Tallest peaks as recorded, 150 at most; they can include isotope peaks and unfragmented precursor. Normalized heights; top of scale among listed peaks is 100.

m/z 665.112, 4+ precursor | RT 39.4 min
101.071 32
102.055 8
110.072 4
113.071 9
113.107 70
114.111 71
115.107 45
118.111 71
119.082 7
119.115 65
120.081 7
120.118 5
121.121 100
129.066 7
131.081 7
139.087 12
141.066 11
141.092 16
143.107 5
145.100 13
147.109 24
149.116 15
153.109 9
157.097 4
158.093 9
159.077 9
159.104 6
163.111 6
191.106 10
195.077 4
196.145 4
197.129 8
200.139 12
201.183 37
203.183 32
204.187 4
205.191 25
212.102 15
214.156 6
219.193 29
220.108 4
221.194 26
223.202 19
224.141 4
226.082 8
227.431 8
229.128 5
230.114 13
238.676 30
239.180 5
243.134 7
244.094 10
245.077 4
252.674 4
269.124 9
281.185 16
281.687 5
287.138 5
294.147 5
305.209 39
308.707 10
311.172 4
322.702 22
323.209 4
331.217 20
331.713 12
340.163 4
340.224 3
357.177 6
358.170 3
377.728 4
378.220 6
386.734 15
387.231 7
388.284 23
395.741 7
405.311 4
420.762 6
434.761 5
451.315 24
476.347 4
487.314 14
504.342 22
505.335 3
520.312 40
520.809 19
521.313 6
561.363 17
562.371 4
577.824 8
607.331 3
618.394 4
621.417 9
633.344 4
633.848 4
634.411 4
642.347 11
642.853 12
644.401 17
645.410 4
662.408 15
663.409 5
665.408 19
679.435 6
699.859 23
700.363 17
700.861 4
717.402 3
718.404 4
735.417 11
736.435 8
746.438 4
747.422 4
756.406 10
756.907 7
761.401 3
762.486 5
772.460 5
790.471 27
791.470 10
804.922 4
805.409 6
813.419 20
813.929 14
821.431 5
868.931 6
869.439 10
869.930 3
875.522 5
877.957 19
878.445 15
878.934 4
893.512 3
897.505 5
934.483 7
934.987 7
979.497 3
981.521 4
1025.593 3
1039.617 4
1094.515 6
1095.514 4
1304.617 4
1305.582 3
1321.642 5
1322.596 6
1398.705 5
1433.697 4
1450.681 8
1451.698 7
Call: K[iTRAQ8plex]AGTQIENIDEDFRDGLK[iTRAQ8plex]
Est. probability: 0.99
Competing matches: n/a
Mods: an iTRAQ 8-plex tag on K1 and an iTRAQ 8-plex tag on K18; Calculated monoisotopic mass: 2656.4282 Da; Explained intensity: 57%; Cleavages seen: 13 of 17
Fragment ions: reporter at 121.121, reporter at 118.111, reporter at 114.111, reporter at 113.107, reporter at 119.115, reporter at 115.107, y6++ at 520.312, intact tag at 305.209, imm Q at 101.071, b5 at 790.471, y1 at 451.315, y9++ at 699.859, b4-H2O++ at 322.702, b2 at 504.342, y11++ at 813.419, y6++ isotope at 520.809, b4-H2O at 644.401, b3 at 561.363, y9++ isotope at 700.363, b3++ at 281.185, b5-H2O++ at 386.734, b4 at 662.408, int(AGT-H2O) at 212.102, b2-NH3 at 487.314, int(AGT) at 230.114, b4++ at 331.713, y8++ isotope at 642.853, y8++ at 642.347, b5 isotope at 791.470, y10++ at 756.406, y12-NH3++ at 869.439, y3 at 621.417, y4 at 736.435, y7++ at 577.824, imm E at 102.055, y10++ isotope at 756.907, y13++ at 934.483, b5-NH3++ at 387.231, y13++ isotope at 934.987, b5++ at 395.741, y12-H2O++ at 868.931, int(IEN) at 357.177, y6++ 2nd isotope at 521.313, b5-H2O at 772.460, b3++ isotope at 281.687, y5-NH3 at 875.522, y9 at 1398.705, reporter at 120.118, b4 isotope at 663.409, y8-H2O++ isotope at 633.848, b2++ at 252.674, a4 at 634.411, a1 at 405.311, b4-H2O isotope at 645.410, b3 isotope at 562.371, a2 at 476.347, y8-H2O++ at 633.344, y9++ 2nd isotope at 700.861, y6 at 1039.617, int(AGTQ) at 358.170

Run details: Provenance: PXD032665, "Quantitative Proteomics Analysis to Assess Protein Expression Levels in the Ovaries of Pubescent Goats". Organism(s): Capra hircus. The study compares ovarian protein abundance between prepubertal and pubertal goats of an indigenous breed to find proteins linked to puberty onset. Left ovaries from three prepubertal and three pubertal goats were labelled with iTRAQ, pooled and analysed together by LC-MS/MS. The sample: strain: Anhui white goat; material: ovary; itraq mix: prepubertal and pubertal ovaries. Proteolysis: trypsin. Recorded on Q Exactive HF.